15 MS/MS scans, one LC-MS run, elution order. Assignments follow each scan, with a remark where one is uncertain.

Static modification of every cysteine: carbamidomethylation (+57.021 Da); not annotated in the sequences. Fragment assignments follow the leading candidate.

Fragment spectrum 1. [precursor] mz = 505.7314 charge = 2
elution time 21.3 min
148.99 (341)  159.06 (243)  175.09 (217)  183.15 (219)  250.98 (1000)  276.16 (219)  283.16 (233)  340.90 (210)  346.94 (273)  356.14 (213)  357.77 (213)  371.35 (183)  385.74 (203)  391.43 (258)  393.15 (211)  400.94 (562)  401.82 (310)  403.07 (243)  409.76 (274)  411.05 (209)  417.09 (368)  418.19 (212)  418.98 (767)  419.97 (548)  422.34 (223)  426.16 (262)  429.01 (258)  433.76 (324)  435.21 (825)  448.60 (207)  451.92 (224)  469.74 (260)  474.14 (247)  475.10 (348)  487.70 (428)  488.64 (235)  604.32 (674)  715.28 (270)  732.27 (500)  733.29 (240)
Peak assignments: 175.09 y1, 276.16 y2, 346.94 y3, 475.10 y4, 604.32 y5, 732.27 y6, 715.28 y6-NH3, 250.98 a2, 733.29 y6+i
Candidates:
1. DYQEQATR, 0.98
Mods: none
Calculated monoisotopic mass: 1009.4465 Da
Error: +1.7 ppm
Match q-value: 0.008

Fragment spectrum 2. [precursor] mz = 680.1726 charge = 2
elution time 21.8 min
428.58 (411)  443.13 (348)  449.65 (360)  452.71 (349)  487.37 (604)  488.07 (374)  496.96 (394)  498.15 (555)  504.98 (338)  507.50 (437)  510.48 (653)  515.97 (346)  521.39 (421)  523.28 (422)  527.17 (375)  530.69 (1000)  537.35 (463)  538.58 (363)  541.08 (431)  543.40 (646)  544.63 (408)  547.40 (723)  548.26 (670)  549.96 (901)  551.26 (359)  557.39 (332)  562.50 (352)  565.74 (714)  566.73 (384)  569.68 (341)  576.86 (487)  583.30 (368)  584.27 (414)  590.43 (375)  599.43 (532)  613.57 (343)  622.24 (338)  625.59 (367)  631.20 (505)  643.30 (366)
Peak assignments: none
Candidates: unknown

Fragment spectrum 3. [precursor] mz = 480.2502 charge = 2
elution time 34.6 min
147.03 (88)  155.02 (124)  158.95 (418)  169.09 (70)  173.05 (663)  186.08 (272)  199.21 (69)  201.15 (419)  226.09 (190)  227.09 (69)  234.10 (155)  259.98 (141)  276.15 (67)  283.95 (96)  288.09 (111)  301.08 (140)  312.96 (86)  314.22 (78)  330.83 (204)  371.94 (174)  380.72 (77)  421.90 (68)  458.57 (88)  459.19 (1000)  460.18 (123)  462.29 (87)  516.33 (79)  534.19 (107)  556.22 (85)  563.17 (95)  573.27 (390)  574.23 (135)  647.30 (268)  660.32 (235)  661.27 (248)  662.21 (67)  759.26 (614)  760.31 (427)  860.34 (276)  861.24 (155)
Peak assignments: 147.03 y1, 234.10 y2, 459.19 y4, 573.27 y5, 759.26 y6, 860.34 y7, 201.15 b2, 556.22 y5-NH3, 421.90 y7-H2O^2, 173.05 a2, 158.95 immonium W, 460.18 y4+i, 574.23 y5+i, 861.24 y7+i
Candidates:
1. VTWNPQSK, 0.95
Mods: none
Calculated monoisotopic mass: 958.4872 Da
Error: -1.4 ppm
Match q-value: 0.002

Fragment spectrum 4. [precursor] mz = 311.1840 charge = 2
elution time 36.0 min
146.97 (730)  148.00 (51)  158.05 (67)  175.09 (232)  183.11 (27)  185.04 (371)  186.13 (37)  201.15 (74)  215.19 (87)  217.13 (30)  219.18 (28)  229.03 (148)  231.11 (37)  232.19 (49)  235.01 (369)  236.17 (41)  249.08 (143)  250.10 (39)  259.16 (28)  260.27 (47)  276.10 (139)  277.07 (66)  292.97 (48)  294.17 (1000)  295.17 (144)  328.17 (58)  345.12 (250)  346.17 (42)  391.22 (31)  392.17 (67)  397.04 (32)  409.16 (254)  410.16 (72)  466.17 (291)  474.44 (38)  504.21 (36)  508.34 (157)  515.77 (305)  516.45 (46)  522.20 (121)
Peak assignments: none
Candidates: no reliable match

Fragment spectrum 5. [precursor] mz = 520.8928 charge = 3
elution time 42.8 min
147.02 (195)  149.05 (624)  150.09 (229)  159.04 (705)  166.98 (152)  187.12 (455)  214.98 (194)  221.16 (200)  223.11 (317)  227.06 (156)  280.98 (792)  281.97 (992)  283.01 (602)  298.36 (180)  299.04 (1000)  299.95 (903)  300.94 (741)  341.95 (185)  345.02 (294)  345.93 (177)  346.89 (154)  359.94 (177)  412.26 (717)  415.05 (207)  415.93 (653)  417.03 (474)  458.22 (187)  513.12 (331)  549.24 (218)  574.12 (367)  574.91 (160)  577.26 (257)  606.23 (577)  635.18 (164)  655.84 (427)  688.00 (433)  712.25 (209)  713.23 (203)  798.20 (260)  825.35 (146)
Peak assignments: none
Candidates: unassigned

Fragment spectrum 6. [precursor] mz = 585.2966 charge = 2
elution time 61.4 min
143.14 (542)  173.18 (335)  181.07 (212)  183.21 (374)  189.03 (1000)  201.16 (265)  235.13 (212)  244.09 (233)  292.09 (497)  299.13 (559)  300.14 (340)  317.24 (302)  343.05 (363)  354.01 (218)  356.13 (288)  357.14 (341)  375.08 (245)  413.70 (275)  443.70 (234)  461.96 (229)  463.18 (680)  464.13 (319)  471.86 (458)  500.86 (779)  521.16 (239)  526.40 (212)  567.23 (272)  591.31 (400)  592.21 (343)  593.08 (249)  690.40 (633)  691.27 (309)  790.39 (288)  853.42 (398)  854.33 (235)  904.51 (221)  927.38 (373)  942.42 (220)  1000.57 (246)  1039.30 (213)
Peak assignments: 189.03 y2, 317.24 y3, 942.42 y8, 343.05 b3, 690.40 b6, 853.42 b7, 299.13 y3-H2O, 691.27 b6+i, 854.33 b7+i
Candidates:
1. VKDEFAYQGL, 0.95
Mods: none
Calculated monoisotopic mass: 1168.5764 Da
Error: +1.9 ppm
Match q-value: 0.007

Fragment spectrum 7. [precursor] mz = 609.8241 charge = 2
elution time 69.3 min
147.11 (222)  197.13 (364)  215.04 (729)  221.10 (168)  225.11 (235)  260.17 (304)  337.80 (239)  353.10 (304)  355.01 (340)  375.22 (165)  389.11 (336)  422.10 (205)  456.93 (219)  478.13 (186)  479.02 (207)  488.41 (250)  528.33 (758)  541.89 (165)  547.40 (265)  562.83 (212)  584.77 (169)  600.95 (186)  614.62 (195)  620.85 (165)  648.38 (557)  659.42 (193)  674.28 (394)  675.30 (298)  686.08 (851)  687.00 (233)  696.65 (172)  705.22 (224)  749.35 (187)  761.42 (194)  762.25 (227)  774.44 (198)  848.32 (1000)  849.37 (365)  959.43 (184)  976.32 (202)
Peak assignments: 147.11 y1, 260.17 y2, 375.22 y3, 488.41 y4, 648.38 y5, 761.42 y6, 848.32 y7, 959.43 b8, 225.11 b2-H2O, 353.10 b3-H2O, 215.04 a2, 600.95 precursor-H2O^2, 849.37 y7+i
Candidates:
1. ELQSLCLDIK, 0.99
Mods: only the fixed ones
Calculated monoisotopic mass: 1217.6326 Da
Error: +0.9 ppm
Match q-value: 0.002

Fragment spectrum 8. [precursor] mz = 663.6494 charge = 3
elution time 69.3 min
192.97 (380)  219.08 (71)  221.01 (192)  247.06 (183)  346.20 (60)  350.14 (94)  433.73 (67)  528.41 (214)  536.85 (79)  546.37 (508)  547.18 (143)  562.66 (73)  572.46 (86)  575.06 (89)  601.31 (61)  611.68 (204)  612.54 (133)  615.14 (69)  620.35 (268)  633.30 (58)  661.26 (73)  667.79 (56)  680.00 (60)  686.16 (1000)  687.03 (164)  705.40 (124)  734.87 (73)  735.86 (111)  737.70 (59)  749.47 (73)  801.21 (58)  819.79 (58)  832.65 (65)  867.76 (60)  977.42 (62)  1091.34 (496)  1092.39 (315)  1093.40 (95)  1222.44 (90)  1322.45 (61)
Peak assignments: none
Candidates: no peptide assigned

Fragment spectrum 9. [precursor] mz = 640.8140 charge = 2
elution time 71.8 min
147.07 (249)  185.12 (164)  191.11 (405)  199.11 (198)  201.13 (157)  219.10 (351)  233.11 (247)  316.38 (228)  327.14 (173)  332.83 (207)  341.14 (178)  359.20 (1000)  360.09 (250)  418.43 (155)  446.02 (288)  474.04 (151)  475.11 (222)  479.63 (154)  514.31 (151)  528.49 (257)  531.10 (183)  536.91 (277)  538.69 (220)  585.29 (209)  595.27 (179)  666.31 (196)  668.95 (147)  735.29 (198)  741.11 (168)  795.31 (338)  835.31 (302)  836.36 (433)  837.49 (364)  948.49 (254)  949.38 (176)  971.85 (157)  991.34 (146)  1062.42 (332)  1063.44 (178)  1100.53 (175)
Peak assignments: 147.07 y1, 359.20 y3, 835.31 y7, 418.43 y7^2, 948.49 y8, 1062.42 y9, 219.10 b2, 332.83 b3, 446.02 b4, 341.14 y3-H2O, 201.13 b2-H2O, 191.11 a2, 360.09 y3+i, 949.38 y8+i, 1063.44 y9+i
Candidates:
1. M[Oxidation]ANLTDIFPDK, 0.70

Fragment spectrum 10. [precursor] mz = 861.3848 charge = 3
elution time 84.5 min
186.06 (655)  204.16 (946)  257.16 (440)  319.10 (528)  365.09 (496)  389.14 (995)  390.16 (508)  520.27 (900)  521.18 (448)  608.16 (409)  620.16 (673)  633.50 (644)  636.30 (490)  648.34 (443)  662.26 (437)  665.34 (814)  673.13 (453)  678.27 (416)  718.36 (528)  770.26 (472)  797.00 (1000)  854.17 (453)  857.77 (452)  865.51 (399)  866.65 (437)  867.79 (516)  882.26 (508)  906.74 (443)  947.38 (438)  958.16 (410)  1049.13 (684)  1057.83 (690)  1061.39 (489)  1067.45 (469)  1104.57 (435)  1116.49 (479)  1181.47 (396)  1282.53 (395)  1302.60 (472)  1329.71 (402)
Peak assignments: none
Candidates: no peptide assigned

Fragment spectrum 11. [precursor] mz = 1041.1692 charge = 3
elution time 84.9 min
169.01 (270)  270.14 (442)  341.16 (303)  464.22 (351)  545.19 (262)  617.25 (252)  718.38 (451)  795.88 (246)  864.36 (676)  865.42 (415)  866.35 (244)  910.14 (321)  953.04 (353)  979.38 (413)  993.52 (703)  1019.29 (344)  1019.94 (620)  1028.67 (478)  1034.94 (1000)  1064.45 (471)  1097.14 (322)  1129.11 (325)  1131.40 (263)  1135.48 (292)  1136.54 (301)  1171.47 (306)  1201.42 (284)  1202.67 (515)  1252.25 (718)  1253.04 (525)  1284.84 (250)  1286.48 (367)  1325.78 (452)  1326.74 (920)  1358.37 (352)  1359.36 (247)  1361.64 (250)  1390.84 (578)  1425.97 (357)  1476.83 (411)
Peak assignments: none
Candidates: no confident match

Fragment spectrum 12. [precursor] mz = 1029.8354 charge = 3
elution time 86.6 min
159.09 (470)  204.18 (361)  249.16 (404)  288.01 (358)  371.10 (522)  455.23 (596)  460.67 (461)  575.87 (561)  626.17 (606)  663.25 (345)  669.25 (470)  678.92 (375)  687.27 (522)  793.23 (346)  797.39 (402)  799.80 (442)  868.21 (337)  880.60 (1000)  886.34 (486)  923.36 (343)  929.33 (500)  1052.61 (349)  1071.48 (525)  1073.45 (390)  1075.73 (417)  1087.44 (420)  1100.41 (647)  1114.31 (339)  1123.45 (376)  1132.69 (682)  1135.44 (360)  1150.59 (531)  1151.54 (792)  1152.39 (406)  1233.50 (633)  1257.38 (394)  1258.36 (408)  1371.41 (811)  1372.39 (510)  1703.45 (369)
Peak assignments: none
Candidates: not identified

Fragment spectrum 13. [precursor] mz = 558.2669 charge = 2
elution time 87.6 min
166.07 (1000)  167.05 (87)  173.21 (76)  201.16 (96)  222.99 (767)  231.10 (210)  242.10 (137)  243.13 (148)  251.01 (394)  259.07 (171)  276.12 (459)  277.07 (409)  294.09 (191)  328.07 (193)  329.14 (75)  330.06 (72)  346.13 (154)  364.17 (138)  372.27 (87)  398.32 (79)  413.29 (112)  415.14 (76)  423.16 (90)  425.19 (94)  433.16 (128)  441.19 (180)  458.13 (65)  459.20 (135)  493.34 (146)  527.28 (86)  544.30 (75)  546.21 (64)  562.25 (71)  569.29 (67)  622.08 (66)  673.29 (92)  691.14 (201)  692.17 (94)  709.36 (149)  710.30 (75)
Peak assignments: 166.07 y1, 294.09 y2, 251.01 b2, 364.17 b3, 493.34 b4, 622.08 b5, 709.36 b6, 276.12 y2-H2O, 346.13 b3-H2O, 691.14 b6-H2O, 222.99 a2, 692.17 b6-H2O+i, 710.30 b6+i
Candidates:
1. SYIEESLQF, 0.95
Mods: none
Calculated monoisotopic mass: 1114.5183 Da
Error: +0.9 ppm
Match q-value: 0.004

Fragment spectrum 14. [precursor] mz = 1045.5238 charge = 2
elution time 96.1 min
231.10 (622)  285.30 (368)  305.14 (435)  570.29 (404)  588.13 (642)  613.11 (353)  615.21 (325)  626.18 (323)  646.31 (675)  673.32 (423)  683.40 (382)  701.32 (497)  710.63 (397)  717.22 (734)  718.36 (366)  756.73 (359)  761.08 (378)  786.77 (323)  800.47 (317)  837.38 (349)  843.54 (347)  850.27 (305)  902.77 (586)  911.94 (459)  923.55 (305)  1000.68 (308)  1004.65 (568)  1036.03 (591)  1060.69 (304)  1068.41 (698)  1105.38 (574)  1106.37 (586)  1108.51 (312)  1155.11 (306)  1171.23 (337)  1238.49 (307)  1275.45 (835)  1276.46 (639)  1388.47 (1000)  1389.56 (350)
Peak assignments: none
Candidates: no confident match

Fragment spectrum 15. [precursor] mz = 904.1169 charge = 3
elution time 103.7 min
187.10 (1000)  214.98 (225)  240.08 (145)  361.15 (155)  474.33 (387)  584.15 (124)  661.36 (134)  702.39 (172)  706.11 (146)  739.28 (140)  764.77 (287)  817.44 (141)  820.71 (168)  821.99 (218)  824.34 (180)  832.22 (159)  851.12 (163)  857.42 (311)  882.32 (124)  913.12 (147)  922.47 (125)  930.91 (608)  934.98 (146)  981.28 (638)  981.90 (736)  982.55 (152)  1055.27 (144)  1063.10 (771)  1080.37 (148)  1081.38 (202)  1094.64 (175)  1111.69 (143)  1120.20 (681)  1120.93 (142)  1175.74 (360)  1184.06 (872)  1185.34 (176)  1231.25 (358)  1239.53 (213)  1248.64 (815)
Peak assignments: 474.33 y4, 702.39 y6, 817.44 y7, 764.77 y13^2, 821.99 y14^2, 857.42 y15^2, 930.91 y16^2, 981.90 y17^2, 1063.10 y18^2, 1120.20 y19^2, 1184.06 y20^2, 1248.64 y21^2, 214.98 b2, 187.10 a2
Candidates:
1. TLEQNYTFADLLRDVNDIDGIER, 0.99
Mods: none
Calculated monoisotopic mass: 2709.3246 Da
Error: +1.6 ppm
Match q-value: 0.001

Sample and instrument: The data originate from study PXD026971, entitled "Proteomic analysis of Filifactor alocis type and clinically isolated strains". The sample was taken from Filifactor alocis. Plate-grown cells (FAA, anaerobic, 3 days) suspended in PBS, digested with PreOmics iST kit; nano-LC C18 (EASY-Spray) 110 min gradient, Orbitrap Fusion DDA, HCD ion trap MS/MS; pooled reference sample for Progenesis label-free quantification. Conditions of this sample: material: cells; medium: fastidious anaerobe agar; time: 3 days; extract: tryptic digest (PreOmics iST). Protein digestion was performed with trypsin. The instrument was Orbitrap Fusion, and the fragmentation method was HCD. Fragment m/z values are accurate only to about 0.5.